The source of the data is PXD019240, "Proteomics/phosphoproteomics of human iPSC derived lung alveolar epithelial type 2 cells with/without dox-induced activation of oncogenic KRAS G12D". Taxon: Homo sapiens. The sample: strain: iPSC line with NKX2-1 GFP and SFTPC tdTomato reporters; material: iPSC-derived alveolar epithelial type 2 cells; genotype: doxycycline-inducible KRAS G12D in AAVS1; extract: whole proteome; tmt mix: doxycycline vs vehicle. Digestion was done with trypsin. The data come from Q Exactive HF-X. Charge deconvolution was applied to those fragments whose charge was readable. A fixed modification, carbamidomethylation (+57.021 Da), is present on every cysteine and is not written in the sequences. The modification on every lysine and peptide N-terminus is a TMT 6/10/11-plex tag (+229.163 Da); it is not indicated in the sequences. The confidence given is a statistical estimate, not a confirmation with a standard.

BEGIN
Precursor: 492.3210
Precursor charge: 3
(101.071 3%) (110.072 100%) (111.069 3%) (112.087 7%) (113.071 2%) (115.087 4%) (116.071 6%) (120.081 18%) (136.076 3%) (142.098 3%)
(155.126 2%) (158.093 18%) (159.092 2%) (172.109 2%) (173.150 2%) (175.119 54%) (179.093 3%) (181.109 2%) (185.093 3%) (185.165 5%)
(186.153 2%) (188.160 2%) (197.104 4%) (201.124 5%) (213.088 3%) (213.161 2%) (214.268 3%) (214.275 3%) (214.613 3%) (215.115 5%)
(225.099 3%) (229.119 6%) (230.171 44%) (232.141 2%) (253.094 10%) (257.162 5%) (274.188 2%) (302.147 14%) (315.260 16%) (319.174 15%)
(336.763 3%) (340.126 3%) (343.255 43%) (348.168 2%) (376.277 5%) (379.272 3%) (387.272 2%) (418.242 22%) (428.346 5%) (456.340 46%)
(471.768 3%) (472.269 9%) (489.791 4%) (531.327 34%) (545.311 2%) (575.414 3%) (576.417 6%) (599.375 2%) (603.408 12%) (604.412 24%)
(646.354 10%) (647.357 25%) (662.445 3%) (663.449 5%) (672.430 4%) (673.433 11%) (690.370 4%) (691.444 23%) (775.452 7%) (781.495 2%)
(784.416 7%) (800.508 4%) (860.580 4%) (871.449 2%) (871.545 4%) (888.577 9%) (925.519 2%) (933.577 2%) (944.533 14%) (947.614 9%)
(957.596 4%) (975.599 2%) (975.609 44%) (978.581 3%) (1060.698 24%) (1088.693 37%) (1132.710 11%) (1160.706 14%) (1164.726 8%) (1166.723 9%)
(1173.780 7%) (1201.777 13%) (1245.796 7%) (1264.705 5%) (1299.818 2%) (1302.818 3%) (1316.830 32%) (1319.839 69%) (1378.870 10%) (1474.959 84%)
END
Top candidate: LKGMSLLVR (0.99)
PTMs: only the fixed ones; Monoisotopic mass: 1473.9471 Da; Error: -4.0 ppm; Intensity explained: 39%; Bonds covered: 8 of 8; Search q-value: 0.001; Observed mass: 1473.941 Da
Annotation: 1474.959: prec+, 175.119: y(1)+, 230.171: intact tag, 975.609: b(5)+, 343.255: b(1)+, 1088.693: b(6)+, 1060.698: a(6)+, 158.093: y(1)-NH3+, 315.260: a(1)+, 1201.777: b(7)+, 1132.710: y(8)+, 947.614: a(5)+, 888.577: b(4)+, 1173.780: a(7)+, 775.452: y(7)+, 112.087: immonium R-NH3, 257.162: y(2)-NH3+, 871.545: b(4)-NH3+, 860.580: a(4)+, 957.596: b(5)-H2O+, 379.272: b(3)++, 274.188: y(2)+, 387.272: y(3)+